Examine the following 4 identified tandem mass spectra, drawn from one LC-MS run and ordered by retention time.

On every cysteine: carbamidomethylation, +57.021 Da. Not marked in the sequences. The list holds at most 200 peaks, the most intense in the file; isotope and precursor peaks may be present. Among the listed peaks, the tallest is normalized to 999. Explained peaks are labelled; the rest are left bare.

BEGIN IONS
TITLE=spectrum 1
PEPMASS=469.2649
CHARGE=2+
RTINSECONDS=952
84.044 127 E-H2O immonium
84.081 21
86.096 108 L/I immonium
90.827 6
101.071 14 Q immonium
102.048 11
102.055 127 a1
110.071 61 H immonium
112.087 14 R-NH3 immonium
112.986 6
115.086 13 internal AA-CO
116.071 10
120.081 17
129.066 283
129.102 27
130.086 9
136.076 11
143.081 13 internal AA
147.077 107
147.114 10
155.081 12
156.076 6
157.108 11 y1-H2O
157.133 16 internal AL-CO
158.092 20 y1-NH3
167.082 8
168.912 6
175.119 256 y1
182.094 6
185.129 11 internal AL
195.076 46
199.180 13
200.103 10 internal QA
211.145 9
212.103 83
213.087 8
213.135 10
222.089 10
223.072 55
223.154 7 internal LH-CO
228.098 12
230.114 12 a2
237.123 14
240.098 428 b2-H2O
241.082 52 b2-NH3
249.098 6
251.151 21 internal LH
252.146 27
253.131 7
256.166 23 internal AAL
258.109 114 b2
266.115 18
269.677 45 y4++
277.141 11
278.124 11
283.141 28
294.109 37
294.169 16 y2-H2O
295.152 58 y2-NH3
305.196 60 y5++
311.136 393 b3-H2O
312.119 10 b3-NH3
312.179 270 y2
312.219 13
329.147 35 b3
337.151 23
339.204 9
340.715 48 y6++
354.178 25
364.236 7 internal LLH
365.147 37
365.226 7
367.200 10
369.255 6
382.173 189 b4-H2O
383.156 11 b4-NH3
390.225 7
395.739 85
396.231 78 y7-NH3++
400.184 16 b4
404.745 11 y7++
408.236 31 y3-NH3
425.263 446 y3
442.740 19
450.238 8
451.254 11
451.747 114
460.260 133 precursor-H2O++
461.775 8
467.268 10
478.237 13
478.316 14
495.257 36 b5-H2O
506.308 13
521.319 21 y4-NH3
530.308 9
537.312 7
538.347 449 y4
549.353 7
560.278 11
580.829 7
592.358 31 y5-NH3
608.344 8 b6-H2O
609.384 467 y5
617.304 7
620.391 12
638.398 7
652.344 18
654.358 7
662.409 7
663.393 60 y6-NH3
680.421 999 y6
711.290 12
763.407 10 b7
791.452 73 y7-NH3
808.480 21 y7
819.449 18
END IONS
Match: EQAALLHR, 99%
Modifications: none; Molecular formula: C40H68N14O12; Bond coverage: 7 of 7; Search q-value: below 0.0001; From protein: Rhoptry neck protein RON8 (RON8, S8F1T4)

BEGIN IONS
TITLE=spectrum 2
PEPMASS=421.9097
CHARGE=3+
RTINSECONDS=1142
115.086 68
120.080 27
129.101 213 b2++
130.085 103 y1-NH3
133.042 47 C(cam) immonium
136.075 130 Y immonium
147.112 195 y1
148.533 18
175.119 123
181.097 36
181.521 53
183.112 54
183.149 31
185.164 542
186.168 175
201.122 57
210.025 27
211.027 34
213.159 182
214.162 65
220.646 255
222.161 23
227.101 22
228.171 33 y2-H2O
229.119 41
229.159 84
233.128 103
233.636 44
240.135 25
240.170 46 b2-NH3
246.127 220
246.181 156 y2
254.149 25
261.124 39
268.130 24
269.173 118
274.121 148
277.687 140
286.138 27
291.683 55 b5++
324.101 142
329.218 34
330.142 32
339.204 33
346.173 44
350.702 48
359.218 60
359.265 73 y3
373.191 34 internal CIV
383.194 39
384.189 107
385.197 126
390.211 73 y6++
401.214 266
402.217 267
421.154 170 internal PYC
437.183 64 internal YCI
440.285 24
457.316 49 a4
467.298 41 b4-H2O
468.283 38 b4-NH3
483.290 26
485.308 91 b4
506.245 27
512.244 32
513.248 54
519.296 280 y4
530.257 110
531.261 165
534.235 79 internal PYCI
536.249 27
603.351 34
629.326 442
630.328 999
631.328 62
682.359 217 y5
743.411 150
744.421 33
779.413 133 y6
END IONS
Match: KKEVPYCIVK, 99%
Modifications: only the fixed ones; Molecular formula: C58H98N14O15S; Bond coverage: 7 of 9; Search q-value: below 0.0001; From protein: 60S ribosomal protein L7a (RPL7A, A0A125YW75)

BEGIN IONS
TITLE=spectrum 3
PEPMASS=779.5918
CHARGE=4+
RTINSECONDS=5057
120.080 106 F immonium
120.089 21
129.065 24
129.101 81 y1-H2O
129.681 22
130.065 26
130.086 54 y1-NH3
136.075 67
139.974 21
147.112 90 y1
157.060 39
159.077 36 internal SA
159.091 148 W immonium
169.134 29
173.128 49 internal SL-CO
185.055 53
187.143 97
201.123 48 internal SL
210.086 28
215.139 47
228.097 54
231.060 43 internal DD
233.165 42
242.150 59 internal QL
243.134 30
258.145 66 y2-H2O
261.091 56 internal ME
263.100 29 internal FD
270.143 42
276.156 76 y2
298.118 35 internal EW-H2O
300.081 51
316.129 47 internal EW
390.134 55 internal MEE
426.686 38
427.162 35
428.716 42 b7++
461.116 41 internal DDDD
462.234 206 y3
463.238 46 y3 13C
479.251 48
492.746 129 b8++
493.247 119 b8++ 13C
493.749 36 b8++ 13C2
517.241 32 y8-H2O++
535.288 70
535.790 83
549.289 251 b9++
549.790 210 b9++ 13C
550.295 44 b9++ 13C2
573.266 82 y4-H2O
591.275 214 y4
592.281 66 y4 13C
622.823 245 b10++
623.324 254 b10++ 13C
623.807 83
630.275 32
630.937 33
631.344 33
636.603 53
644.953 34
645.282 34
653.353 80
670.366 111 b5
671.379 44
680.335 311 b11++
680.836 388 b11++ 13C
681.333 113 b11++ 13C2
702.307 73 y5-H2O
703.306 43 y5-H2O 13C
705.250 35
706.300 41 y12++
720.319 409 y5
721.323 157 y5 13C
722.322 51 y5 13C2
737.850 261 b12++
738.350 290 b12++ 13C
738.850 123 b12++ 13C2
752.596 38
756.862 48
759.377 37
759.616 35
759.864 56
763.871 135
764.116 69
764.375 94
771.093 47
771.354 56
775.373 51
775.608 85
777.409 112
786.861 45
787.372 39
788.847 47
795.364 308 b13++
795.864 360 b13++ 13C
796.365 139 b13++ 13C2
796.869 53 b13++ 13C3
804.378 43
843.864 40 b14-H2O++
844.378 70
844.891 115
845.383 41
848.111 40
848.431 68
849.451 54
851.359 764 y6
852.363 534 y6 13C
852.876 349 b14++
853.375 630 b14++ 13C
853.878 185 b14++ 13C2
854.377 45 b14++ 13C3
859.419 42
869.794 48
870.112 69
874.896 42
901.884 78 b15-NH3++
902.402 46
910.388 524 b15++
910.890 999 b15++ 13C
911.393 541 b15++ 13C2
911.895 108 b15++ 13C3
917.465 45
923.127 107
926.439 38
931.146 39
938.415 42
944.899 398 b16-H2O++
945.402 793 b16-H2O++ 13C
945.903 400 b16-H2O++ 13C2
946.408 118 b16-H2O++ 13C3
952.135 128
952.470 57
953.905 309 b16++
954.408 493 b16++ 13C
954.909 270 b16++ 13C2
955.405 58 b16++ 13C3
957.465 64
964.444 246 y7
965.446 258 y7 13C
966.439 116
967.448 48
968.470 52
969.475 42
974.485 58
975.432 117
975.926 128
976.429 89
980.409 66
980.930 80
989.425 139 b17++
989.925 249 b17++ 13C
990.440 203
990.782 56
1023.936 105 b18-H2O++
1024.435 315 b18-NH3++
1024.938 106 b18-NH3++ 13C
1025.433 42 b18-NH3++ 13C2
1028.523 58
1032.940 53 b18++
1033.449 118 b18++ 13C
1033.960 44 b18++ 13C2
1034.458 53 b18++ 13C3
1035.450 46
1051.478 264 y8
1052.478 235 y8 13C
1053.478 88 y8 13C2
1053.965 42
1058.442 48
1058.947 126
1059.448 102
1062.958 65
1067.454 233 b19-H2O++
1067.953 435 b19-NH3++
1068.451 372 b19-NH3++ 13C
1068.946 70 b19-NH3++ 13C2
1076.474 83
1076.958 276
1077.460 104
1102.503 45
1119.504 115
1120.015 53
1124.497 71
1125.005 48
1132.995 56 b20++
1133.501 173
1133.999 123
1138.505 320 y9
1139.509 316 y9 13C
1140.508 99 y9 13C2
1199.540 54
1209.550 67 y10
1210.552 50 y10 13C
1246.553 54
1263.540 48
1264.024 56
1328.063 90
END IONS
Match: IRREDEGQLFDDDDDSASSLMEEWEK, 99%
Modifications: none; Molecular formula: C129H195N35O53S; Bond coverage: 20 of 25; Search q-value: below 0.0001; From protein: Emp24/gp25L/p24 family protein (TGME49_310750, A0A125YIQ0)

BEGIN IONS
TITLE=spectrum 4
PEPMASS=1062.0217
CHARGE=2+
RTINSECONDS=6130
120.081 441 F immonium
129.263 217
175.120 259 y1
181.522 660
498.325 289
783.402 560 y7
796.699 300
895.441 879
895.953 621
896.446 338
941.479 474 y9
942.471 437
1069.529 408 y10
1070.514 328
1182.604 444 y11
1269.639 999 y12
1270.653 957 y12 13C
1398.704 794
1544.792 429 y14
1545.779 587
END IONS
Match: LSGSSFFQSLQSASSSSLFR, 90%
Modifications: none; Molecular formula: C93H143N25O32; Bond coverage: 7 of 19; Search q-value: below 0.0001; From protein: Eukaryotic translation initiation factor 2A (TGME49_204160, S8GDZ2)

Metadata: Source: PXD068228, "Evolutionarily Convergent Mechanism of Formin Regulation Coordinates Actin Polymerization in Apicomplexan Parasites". Biological source: Toxoplasma gondii ME49. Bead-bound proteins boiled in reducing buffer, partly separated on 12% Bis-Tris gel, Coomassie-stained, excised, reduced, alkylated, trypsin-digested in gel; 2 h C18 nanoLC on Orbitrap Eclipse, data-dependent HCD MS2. Experimental condition: strain: ME49; extract: in-gel tryptic digest. Proteins were cut into peptides with trypsin. Instrument = Orbitrap Eclipse.